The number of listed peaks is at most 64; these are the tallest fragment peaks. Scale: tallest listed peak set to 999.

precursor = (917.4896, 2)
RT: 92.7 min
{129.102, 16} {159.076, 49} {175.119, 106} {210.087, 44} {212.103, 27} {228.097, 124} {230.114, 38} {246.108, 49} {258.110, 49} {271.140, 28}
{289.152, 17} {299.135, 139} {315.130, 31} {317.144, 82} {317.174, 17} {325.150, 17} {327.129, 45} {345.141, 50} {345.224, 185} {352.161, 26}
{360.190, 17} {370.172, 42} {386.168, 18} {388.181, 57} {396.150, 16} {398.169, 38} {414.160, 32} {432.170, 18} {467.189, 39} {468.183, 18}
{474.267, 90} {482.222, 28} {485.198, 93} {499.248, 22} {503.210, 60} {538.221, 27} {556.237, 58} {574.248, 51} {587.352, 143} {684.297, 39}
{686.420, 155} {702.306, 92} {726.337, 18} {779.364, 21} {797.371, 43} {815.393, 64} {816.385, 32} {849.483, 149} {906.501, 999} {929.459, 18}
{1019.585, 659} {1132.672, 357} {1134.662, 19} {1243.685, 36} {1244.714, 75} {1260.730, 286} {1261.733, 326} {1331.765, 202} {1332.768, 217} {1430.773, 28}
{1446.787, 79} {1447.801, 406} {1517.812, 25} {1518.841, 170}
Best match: ASSAADAQLLGYVLEGIR
Posterior probability: 99%
Calculated monoisotopic mass: 1832.9632 Da | Backbone bonds with an ion: 15 of 17 | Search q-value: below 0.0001 | Taxon: Sordaria macrospora | Order taken from the database: A1-S2, G16-I17
Matched peaks: {"b2": 159.08, "y1": 175.12, "SAA-H2O internal": 212.10, "b3-H2O": 228.10, "SAA internal": 230.11, "b3": 246.11, "AAD internal": 258.11, "a4": 289.15, "b4-H2O": 299.14, "DAQ internal": 315.13, "b4": 317.14, "SAAD internal": 345.14, "y3": 345.22, "a5": 360.19, "b5-H2O": 370.17, "ADAQ internal": 386.17, "b5": 388.18, "y4": 474.27, "b6-H2O": 485.20, "b6": 503.21, "b7-H2O": 556.24, "b7": 574.25, "y5": 587.35, "b8-H2O": 684.30, "y6": 686.42, "b8": 702.31, "b9-H2O": 797.37, "b9": 815.39, "y7": 849.48, "y8": 906.50, "y9": 1019.59, "y10": 1132.67, "y11": 1260.73, "y11 M+1": 1261.73, "y12": 1331.77, "y12 M+1": 1332.77, "y13": 1446.79}

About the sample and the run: Source species: Sordaria macrospora. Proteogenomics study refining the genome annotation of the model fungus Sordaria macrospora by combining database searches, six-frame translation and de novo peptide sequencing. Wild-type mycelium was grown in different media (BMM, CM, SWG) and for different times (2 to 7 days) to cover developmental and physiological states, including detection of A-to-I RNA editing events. Sample conditions: strain: R19027 (wild type); genotype: wild type; genome: PRJNA391581; material: mycelium; time: 7 days; medium: BMM liquid medium; method: trypsin digestion, pH 8. The protease used was trypsin.